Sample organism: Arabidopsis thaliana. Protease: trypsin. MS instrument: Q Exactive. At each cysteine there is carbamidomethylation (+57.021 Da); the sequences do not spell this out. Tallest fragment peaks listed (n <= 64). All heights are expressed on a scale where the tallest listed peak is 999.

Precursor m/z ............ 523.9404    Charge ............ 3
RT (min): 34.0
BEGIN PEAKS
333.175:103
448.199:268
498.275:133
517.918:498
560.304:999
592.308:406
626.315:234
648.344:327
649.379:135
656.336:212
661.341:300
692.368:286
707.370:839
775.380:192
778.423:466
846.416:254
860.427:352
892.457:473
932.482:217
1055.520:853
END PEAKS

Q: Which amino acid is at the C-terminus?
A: Lysine, K.

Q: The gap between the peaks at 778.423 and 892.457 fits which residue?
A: A residue mass of 114.043, that of asparagine (N), matches the observed gap of 114.034.

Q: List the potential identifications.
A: WSLKYNAFGQDIK
Match probability: 99%

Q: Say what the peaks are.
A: 560.304 is y_5 | 1055.520 is y_9 | 707.370 is y_6 | 892.457 is y_8 | 778.423 is y_7 | 592.308 is y_10++ | 661.341 is b_5-NH3 | 692.368 is y_12++ | 846.416 is b_7-NH3 | 775.380 is b_6-NH3 | 498.275 is b_4-NH3

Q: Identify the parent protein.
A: Polyketide cyclase/dehydrase and lipid transport superfamily protein (At1g02475, Q94K52), residues 124 to 136 (not unique: other genes encoding it, 3).

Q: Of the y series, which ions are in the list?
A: y5, y6, y7, y8, y9, y10 and y12.